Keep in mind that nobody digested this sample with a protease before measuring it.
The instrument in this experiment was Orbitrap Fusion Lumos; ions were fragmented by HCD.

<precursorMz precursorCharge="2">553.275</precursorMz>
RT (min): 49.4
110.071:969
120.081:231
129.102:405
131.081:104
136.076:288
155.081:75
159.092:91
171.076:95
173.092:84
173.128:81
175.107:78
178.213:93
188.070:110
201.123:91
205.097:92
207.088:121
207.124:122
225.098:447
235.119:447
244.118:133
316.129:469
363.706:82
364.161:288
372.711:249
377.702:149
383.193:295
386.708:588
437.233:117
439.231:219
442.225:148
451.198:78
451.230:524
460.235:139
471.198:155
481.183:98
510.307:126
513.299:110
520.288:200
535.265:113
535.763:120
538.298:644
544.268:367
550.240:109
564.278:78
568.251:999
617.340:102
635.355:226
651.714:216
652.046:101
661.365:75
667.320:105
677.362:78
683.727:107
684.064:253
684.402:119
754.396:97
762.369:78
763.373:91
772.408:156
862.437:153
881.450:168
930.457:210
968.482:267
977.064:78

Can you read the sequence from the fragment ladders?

A precursor at m/z 553.275 with charge 2+ means a neutral mass of 1104.535 Da.

The y series goes from the C-terminus, and its starting value is water plus a proton (19.018):
y1 205.097: +186.079 = W
y3 471.198: +266.101 = a gap that may be E + H (this step gives no order)
y4 568.251: +97.053 = P
y5 667.320: +99.069 = V
y7 881.450: +214.130 = a gap that may be L/I + T (this step gives no order)
y8 968.482: +87.032 = S
Remainder from the last y ion to MH+: 137.06 = H

The b series is read from the N-terminus and starts from a proton (1.007):
b2 225.098: +224.091 = a gap that may be H + S (this step gives no order)
b4 439.231: +214.133 = a gap that may be L/I + T (this step gives no order)
b5 538.298: +99.067 = V
b6 635.355: +97.057 = P
b7 772.408: +137.053 = H
Between the last b ion and the whole peptide (MH+ - H2O): 315.12 = a gap that may be E + W (this step gives no order)

Across the two ladders, b 772.408 to the complement of y 205.097: 129.04 = E

These steps get as far as HS<214.133>VPHEW, leaving the gaps open.

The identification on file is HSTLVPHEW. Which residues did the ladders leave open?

TL accounts for the 214.133 gap (calc. 214.132).
Peptide mass: 1104.535 Da (calculated).

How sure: 99%
Identified fragments: 205.097 y(1) | 471.198 y(3) | 568.251 y(4) | 667.320 y(5) | 881.450 y(7) | 968.482 y(8) | 225.098 b(2) | 439.231 b(4) | 538.298 b(5) | 635.355 b(6) | 772.408 b(7) | 386.708 b(7)^2 | 451.230 b(8)^2 | 316.129 y(2)-18 | 550.240 y(4)-18 | 207.088 b(2)-18 | 520.288 b(5)-18 | 617.340 b(6)-18 | 754.396 b(7)-18 | 377.702 b(7)-18^2 | 442.225 b(8)-18^2 | 510.307 a(5) | 544.268 p-18^2 | 207.124 internal-PH-28 | 235.119 internal-PH | 364.161 internal-PHE | 110.071 H immonium | 159.092 W immonium